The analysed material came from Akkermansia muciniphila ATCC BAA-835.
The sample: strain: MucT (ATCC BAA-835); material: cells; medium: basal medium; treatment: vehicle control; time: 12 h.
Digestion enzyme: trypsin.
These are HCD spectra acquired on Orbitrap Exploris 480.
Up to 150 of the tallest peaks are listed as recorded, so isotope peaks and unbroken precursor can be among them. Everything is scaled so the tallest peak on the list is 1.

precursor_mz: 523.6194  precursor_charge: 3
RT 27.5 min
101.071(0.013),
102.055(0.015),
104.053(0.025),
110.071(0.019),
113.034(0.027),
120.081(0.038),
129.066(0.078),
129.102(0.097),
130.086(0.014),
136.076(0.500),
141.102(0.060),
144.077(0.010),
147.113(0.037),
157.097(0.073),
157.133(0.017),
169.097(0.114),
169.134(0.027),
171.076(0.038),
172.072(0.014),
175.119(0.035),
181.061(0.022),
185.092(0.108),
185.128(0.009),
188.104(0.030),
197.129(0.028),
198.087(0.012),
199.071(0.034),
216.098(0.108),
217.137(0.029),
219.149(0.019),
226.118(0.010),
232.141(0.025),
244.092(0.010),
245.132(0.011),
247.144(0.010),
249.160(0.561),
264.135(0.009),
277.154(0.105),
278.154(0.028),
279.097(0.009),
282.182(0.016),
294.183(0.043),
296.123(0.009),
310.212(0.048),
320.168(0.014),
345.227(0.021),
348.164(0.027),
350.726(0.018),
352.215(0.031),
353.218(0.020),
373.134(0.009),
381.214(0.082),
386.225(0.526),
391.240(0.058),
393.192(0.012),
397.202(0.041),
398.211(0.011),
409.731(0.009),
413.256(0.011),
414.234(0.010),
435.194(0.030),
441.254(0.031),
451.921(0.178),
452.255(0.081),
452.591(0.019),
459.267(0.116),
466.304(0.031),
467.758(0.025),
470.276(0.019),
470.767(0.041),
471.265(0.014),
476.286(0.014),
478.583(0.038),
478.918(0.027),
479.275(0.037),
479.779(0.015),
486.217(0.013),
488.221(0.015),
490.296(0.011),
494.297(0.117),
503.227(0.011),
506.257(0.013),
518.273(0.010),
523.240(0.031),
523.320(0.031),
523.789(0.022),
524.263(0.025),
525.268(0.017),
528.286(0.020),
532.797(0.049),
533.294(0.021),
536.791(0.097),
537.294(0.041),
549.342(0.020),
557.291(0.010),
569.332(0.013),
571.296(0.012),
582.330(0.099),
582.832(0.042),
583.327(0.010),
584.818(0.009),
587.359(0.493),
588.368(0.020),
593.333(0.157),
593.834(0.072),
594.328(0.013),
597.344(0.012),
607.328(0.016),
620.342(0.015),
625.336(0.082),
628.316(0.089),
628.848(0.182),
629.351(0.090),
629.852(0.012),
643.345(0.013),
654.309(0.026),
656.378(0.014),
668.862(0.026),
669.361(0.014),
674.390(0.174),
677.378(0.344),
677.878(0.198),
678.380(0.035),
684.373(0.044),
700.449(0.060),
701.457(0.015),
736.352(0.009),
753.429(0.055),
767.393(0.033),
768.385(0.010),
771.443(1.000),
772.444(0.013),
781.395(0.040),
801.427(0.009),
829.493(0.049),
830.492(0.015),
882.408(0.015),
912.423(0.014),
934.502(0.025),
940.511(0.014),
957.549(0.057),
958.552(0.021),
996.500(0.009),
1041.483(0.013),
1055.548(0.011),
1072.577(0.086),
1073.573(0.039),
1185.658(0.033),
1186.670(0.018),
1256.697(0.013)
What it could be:
1. TNPAIDQELKNLGR (prob. 99%)
PTMs: none | Theoretical neutral mass: 1567.8318 Da | Precursor mass error: +2.9 ppm | Matched intensity: 37% | Bond coverage: 12 of 13 | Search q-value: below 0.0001 | Species: Akkermansia muciniphila | Precursor neutral mass: 1567.836 Da
Explained peaks: [(587.359, "y5+"), (677.378, "y12++"), (677.878, "y12++ M+1"), (628.848, "y11++"), (451.921, "y12+++"), (593.333, "y10++"), (459.267, "y4+"), (216.098, "b2+"), (536.791, "y9++"), (629.351, "y11++ M+1"), (1072.577, "y9+"), (452.255, "y12+++ M+1"), (593.834, "y10++ M+1"), (700.449, "y6+"), (957.549, "y8+"), (829.493, "y7+"), (294.183, "y5++"), (470.767, "y8-NH3++"), (537.294, "y9++ M+1"), (1073.573, "y9+ M+1"), (479.275, "y8++"), (175.119, "y1+"), (678.380, "y12++ M+2"), (199.071, "b2-NH3+"), (1185.658, "y10+"), (441.254, "y4-H2O+"), (188.104, "a2+"), (668.862, "y12-NH3++"), (654.309, "int(PAIDQE)"), (232.141, "y2+"), (958.552, "y8+ M+1"), (345.227, "y3+"), (588.368, "y5+ M+1"), (470.276, "y8-H2O++"), (452.591, "y12+++ M+2"), (1186.670, "y10+ M+1"), (350.726, "y6++"), (525.268, "int(PAIDQ)"), (282.182, "int(PAI)"), (701.457, "y6+ M+1"), (479.779, "y8++ M+1"), (830.492, "y7+ M+1"), (102.055, "imm E"), (620.342, "y11-NH3++"), (940.511, "y8-NH3+"), (669.361, "y12-NH3++ M+1"), (471.265, "y8-NH3++ M+1"), (101.071, "imm Q"), (486.217, "int(IDQE)"), (1256.697, "y11+"), (629.852, "y11++ M+2"), (198.087, "b2-H2O+"), (1055.548, "y9-NH3+"), (373.134, "int(DQE)"), (296.123, "b3-NH3+"), (584.818, "y10-NH3++")]
Likely co-fragmented peptide: LYPSPVLMK (2+, m/z 524.30): y1+ 147.113, b2+ 277.154, y2+ 278.154, y3+ 391.240, y6+ 674.390, y7+ 771.443, y8+ 934.502